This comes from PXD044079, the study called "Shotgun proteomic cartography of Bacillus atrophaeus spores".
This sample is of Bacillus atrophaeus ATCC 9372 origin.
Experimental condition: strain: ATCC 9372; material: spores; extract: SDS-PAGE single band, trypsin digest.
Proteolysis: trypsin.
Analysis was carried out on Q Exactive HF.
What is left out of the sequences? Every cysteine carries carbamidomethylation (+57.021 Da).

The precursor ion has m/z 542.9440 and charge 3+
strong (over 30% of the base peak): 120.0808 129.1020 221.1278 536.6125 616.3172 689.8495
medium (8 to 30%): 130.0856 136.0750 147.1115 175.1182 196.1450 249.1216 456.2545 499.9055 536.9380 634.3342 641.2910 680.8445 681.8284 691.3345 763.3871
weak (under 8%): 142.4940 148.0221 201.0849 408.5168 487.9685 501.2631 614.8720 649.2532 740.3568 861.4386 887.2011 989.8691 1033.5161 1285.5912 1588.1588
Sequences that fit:
* TFFTEEEEAVLRR [90%]
Mods: none
Monoisotopic mass: 1625.8049 Da
Explained intensity: 56%
Backbone bonds with an ion: 5 of 12
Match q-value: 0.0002
Protein match: Mini-ribonuclease 3 (mrnC, A0ABN3ZG10)
Residues: 69-81
Identified fragments: Imm-F 120.0808, y1 175.1182, int EA 201.0849, a2 221.1278, b2 249.1216, y8(2+) 501.2631, precursor-H2O(3+) 536.9380, y10(2+) 616.3172, y11-H2O(2+) 680.8445, y11(2+) 689.8495, y12(2+) 763.3871